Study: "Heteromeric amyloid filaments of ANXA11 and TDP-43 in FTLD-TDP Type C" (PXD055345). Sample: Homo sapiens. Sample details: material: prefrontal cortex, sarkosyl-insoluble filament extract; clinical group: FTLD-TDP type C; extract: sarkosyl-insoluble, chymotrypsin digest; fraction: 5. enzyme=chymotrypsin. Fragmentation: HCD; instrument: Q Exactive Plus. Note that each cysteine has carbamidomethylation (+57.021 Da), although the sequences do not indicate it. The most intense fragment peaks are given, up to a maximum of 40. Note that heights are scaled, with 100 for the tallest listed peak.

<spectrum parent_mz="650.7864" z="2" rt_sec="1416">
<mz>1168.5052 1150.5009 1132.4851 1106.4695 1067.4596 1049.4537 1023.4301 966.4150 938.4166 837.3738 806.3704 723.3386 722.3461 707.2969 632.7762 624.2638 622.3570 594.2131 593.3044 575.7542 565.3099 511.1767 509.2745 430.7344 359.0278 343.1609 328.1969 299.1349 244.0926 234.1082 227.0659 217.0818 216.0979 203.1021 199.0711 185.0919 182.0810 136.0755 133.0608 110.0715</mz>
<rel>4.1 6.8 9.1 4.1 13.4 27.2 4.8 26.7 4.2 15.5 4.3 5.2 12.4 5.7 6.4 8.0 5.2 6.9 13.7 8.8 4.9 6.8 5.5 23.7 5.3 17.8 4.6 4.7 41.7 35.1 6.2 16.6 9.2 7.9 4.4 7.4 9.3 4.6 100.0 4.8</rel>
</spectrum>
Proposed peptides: {"DQVLHEDETTN": 0.99}
PTMs: none; Molecular formula: C52H81N15O24; Calculated monoisotopic mass: 1299.5579 Da; Error: +0.3 ppm; Bond coverage: 8 of 10; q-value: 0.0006; Source protein: Guanine nucleotide-binding protein G(o) subunit alpha (GNAO1, P09471); Observed mass: 1299.558 Da; Residues the ladder does not order: D1-Q2, L4-H5
Peaks accounted for:
133.0608,y1
244.0926,b2
234.1082,y2
1049.4537,b9-18
966.4150,b8
343.1609,b3
217.0818,y2-17
837.3738,b7
593.3044,b5
1067.4596,b9
722.3461,b6
216.0979,a2
575.7542,b10-18^2+
203.1021,int TT
185.0919,int TT-18
511.1767,int HEDE
1150.5009,b10-18
227.0659,b2-17
565.3099,a5
110.0715,imm(H)
938.4166,a8
1168.5052,b10